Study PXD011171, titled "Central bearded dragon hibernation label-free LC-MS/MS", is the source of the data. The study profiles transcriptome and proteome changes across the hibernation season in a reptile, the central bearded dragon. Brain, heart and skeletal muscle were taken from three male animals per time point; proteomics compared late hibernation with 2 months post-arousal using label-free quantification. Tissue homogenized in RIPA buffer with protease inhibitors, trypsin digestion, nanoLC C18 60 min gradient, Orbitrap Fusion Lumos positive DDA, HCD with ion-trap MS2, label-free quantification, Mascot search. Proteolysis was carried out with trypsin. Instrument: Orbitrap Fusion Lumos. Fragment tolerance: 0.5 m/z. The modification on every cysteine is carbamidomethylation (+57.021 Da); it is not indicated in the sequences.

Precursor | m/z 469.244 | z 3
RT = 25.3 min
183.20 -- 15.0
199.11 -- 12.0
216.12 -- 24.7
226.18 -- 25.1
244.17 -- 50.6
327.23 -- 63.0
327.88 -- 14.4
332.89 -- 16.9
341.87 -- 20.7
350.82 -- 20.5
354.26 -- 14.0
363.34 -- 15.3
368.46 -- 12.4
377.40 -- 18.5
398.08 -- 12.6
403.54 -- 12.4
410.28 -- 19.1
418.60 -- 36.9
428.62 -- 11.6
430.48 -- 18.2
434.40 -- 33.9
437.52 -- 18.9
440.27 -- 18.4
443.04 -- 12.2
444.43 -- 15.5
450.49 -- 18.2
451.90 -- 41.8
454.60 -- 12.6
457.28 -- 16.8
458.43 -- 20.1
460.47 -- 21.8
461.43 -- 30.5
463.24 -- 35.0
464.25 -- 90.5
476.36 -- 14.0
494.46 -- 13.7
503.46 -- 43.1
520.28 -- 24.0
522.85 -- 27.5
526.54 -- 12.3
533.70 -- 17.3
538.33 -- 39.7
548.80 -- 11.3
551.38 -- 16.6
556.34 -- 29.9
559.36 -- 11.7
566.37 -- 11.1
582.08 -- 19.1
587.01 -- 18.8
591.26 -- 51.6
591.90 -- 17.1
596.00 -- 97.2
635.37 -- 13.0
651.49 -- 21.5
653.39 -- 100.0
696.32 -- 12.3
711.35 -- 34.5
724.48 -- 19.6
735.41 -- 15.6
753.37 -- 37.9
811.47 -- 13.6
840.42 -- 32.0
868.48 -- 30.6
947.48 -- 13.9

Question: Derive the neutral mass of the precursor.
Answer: Taking the proton mass 1.00728 off the m/z and then multiplying by 3 gives 1404.710 Da.

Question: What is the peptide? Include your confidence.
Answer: SQGKHGSAPSPQPK - very high, 99%

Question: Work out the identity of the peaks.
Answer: y6 (653.39) | y12++ (596.00) | y6++ (327.23) | y2 (244.17) | y10++ (503.46) | b5 (538.33) | b8 (753.37) | parent-H2O+++ (463.24) | y9 (868.48) | y5 (556.34) | y2-H2O (226.18) | b2 (216.12) | b5-H2O (520.28) | b7++ (341.87) | y7 (724.48) | b12++ (582.08) | b8++ (377.40) | b8-H2O (735.41) | y8 (811.47) | y6-H2O (635.37) | b2-NH3 (199.11)